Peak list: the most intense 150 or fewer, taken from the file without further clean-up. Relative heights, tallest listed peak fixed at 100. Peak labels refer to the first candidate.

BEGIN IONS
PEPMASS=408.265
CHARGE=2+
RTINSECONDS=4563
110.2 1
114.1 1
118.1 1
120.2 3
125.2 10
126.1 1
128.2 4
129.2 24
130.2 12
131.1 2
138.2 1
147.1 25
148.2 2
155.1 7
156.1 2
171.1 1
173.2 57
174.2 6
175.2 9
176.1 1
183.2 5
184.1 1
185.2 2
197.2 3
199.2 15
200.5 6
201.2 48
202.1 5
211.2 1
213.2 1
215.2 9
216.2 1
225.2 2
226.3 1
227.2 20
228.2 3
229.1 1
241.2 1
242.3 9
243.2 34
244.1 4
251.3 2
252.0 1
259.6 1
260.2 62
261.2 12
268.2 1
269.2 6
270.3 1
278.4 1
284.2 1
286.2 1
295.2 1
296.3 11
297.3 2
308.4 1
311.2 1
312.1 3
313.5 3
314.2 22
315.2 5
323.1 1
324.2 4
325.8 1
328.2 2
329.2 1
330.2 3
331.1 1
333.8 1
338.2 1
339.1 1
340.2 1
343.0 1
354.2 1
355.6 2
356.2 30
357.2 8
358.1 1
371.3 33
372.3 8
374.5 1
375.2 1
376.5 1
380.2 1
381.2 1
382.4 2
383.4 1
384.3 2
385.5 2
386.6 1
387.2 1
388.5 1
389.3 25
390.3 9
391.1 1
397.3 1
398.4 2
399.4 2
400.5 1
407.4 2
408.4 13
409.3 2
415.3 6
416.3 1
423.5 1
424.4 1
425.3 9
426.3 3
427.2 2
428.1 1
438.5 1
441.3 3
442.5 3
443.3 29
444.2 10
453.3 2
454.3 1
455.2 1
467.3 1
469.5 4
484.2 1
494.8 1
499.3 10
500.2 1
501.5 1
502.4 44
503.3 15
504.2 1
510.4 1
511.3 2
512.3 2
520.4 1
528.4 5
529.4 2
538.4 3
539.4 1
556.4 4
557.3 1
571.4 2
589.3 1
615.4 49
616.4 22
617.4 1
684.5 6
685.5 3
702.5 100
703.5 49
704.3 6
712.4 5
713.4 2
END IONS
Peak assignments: 147.1: y1 +K, 260.2: y2 +L, 389.3: y3 +E, 502.4: y4 +L, 615.4: y5 +L, 702.5: y6 +S, 201.2: b2 +LS, 314.2: b3 +L, 556.4: b5 +LE, 129.2: y1-H2O, 242.3: y2-H2O, 371.3: y3-H2O, 684.5: y6-H2O, 183.2: b2-H2O, 296.3: b3-H2O, 538.4: b5-H2O, 173.2: a2, 528.4: a5, 372.3: y3-H2O isotope, 390.3: y3 isotope, 503.3: y4 isotope, 539.4: b5-H2O isotope, 557.3: b5 isotope, 616.4: y5 isotope, 703.5: y6 isotope
Peptide candidates:
1. LSLLELK	95%
Matched intensity: 59%; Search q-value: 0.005; Precursor neutral mass: 814.515 Da

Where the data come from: Protease for the digest: trypsin. Instrument: Orbitrap Fusion (fragmentation by HCD). Expect fragment mass errors of up to 0.5 m/z.